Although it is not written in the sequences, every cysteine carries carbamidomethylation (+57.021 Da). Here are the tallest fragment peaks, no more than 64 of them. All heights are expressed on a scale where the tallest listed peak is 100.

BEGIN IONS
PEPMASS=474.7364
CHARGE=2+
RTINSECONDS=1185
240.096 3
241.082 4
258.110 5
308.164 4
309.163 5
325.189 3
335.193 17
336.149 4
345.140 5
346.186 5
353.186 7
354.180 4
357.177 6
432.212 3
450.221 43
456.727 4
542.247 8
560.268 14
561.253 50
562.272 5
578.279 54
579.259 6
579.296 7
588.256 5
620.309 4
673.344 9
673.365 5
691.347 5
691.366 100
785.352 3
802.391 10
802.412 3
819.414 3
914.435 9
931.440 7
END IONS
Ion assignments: 335.193 -> y3+ +TSK | 450.221 -> y4+ +D | 578.279 -> y5+ +Q | 691.366 -> y6+ +I | 346.186 -> y6++ | 258.110 -> b2+ +EQ | 432.212 -> y4-H2O+ | 560.268 -> y5-H2O+ | 561.253 -> y5-NH3+ | 802.391 -> y7-NH3+ | 240.096 -> b2-H2O+ | 241.082 -> b2-NH3+ | 353.186 -> b3-H2O+ | 345.140 -> int QDT | 357.177 -> int IQD
Possible peptides:
1. EQIQDTSK, 99%
PTMs: none | Calculated monoisotopic mass: 947.4560 Da | Intensity explained: 76% | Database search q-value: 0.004 | Measured neutral mass: 947.458 Da | Order not shown by the fragments: E1-Q2, T6-K8

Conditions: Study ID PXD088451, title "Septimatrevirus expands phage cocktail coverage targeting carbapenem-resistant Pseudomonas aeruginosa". Protein cleavage by trypsin. Spectra from timsTOF HT.